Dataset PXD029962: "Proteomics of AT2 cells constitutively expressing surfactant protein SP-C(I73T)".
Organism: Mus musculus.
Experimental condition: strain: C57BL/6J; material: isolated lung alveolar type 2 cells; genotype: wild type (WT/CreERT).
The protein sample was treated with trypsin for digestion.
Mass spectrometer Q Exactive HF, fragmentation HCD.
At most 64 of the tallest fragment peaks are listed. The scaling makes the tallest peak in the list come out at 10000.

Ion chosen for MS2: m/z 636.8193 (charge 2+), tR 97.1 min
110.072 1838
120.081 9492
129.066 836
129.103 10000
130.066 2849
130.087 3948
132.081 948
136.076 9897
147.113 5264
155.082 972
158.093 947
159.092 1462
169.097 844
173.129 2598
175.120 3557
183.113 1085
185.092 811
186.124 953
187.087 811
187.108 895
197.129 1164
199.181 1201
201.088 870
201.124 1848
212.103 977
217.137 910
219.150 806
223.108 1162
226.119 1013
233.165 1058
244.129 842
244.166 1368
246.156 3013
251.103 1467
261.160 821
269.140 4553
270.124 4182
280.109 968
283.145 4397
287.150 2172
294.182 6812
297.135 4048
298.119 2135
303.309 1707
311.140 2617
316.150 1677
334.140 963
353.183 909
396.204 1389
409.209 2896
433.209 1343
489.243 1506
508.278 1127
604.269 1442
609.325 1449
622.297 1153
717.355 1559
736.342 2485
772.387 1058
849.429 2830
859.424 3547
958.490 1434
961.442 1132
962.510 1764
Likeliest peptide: QWVSYTVDFK (99%)
Elemental formula: C61H85N13O17
Calculated monoisotopic mass: 1271.6186 Da
Error: +4.2 ppm
Share of listed intensity explained: 56%
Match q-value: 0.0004
Residues the ladder does not order: Q1-W2
What each peak is: 120.08 -> immonium F, 129.10 -> y1-H2O, 130.09 -> y1-NH3, 136.08 -> immonium Y, 147.11 -> y1, 159.09 -> immonium W, 169.10 -> int VS-H2O, 173.13 -> int TV-CO, 183.11 -> int TV-H2O, 187.11 -> int VS, 201.12 -> int TV, 223.11 -> int SY-CO, 251.10 -> int SY, 287.15 -> a2, 294.18 -> y2, 297.14 -> b2-H2O, 298.12 -> b2-NH3, 316.15 -> int TVD, 396.20 -> b3-H2O, 409.21 -> y3, 508.28 -> y4, 609.33 -> y5, 772.39 -> y6, 859.42 -> y7, 958.49 -> y8, 961.44 -> b8-H2O